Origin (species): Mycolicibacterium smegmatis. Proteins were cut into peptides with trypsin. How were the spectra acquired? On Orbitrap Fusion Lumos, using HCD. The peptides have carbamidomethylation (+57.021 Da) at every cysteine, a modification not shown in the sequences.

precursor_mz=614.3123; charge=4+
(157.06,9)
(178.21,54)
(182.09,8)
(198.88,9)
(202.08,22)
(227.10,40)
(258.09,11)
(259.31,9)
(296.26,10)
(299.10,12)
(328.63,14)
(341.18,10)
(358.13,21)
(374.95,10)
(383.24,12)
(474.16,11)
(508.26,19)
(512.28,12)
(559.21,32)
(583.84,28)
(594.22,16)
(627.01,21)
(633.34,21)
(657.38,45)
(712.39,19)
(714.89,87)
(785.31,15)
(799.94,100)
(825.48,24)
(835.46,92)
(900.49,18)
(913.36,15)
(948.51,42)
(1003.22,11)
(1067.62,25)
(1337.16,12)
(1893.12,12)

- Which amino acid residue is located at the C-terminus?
  Lysine (K)

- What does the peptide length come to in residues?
  Residue count: 23.

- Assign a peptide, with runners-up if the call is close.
  1. SNGGQDPEAGIDFVNKLVTEHVK, 99%

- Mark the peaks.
  b2 (202.08); internal-PE (227.10); b4-NH3 (299.10); internal-GGQD (358.13); y3 (383.24); y4 (512.28); b6 (559.21); y10 2+ (583.84); y11 2+ (657.38); y6 (712.39); y12 2+ (714.89); b8 (785.31); y14 2+ (799.94); y7 (825.48); y15 2+ (835.46); b10 (913.36); y17 2+ (948.51); y9 (1067.62)

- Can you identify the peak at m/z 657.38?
  At m/z 657.38: y11 2+, corresponding to the last 11 residues (FVNKLVTEHVK), charge 2+.